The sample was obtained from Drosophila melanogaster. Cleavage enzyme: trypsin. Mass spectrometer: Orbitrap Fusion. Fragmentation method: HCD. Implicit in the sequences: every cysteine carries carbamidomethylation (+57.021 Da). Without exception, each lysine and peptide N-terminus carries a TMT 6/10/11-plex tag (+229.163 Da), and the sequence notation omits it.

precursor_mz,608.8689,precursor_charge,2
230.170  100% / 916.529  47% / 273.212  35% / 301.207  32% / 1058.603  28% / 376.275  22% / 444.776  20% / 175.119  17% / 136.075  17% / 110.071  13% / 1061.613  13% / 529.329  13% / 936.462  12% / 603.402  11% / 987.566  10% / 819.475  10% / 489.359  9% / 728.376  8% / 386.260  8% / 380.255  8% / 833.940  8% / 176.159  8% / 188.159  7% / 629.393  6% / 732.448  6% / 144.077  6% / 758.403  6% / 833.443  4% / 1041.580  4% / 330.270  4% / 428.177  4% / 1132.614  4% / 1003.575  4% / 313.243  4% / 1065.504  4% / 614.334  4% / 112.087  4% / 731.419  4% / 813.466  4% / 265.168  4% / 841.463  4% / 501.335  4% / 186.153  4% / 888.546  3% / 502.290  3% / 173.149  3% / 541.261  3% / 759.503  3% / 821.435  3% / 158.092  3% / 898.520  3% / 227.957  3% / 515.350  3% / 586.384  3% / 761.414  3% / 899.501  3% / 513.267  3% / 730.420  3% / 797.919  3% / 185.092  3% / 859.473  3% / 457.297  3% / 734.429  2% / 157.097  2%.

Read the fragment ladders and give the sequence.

Precursor record: m/z 608.8689 | charge 2+ | neutral mass 1215.723 Da.

From a start of water plus a proton (19.018), the y ions read from the C-terminal end:
y1 376.275: +357.257 = K(+229.16)
y2 489.359: +113.084 = L/I
y3 603.402: +114.043 = N
y4 732.448: +129.046 = possibly E
y5 819.475: +87.027 = S
y6 916.529: +97.054 = P
From: last y ion; to: whole peptide (MH+); difference: 300.20 = A with the terminal +229.16

b ions, from the N-terminus, starting at a proton (1.007):
b1 301.207: +300.200 = A with the terminal +229.16
b(n) 614.334: +313.127 = a gap, not read here
b(n) 728.376: +114.042 = N
b(n) 841.463: +113.087 = L/I
From the final b ion to the full peptide (MH+, water subtracted): 357.26 = K(+229.16)

Putting the steps together: APS<129.046>NLK. This is not a full sequence. Leu and Ile weigh the same, so both are written L.

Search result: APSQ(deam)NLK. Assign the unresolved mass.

The gap of 129.046 is Q(deam), calculated 129.043.
Total: 1215.723 Da calculated, 1215.723 Da from the precursor.

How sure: very strong, 99%
Fragment assignments: [(230.170, "tag ion"), (273.212, "a1"), (301.207, "b1"), (376.275, "y1"), (428.177, "internal PSQ(deam)N"), (457.297, "a3"), (489.359, "y2"), (541.261, "internal PSQ(deam)NL"), (603.402, "y3"), (614.334, "b4"), (728.376, "b5"), (732.448, "y4"), (813.466, "a6"), (819.475, "y5"), (841.463, "b6"), (898.520, "y6-H2O"), (899.501, "y6-NH3"), (916.529, "y6")]